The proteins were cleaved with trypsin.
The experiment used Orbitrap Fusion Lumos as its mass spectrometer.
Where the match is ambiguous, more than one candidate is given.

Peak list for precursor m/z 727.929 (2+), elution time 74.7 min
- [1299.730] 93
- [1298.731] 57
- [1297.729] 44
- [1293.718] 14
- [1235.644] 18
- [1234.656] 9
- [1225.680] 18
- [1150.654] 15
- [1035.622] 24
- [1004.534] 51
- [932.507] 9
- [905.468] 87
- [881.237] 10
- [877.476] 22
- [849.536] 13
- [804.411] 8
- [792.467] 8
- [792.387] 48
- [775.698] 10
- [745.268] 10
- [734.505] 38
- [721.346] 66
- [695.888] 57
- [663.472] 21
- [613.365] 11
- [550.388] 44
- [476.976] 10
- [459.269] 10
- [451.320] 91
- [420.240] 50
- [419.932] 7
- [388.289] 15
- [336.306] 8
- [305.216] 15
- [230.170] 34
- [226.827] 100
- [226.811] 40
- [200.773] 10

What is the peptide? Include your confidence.
(tmtpro)-DWDALVK(tmtpro), probability 99%

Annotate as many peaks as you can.
whole tag (305.216), b(1)+ (420.240), y(1)+ (451.320), y(2)+ (550.388), y(3)+ (663.472), b(3)+ (721.346), y(4)+ (734.505), b(4)+ (792.387), y(5)+ (849.536), a(5)+ (877.476), b(5)+ (905.468), b(6)+ (1004.534), y(6)+ (1035.622)

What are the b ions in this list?
b1, b3, b4, b5 and b6.